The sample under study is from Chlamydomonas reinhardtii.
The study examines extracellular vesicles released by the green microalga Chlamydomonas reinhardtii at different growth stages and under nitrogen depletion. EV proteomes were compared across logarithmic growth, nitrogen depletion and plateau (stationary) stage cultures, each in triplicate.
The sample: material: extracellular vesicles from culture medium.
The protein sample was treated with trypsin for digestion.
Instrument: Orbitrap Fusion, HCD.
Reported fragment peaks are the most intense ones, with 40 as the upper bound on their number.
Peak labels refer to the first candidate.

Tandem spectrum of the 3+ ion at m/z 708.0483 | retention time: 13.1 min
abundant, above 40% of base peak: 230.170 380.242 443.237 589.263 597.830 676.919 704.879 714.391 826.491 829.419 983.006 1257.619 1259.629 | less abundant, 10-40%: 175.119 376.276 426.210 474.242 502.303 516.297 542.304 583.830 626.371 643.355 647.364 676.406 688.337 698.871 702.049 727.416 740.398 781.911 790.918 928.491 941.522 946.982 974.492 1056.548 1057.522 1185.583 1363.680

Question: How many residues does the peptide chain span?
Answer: 16 residues long.

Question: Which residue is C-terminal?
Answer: R, that is, arginine.

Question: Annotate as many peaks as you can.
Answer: 175.119 -> y1; 443.237 -> y4; 542.304 -> y5; 643.355 -> y6; 714.391 -> y7; 829.419 -> y8; 928.491 -> y9; 380.242 -> b2^2; 516.297 -> b6^2; 597.830 -> b7^2; 647.364 -> b8^2; 704.879 -> b9^2; 740.398 -> b10^2; 790.918 -> b11^2; 426.210 -> y4-NH3; 781.911 -> b11-H2O^2; 702.049 -> parent-H2O^3; 230.170 -> whole tag

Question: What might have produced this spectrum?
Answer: (tmt)-K(tmt)D(cam)AGGSYVDATVPGNR
ID confidence: 0.90
Other possibilities: nothing close

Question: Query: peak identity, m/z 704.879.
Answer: m/z: 704.879 | Ion: b9^2 | Description: the first 9 residues (KDAGGSYVD), charge 2+

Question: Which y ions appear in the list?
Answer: y1, y4, y5, y6, y7, y8 and y9.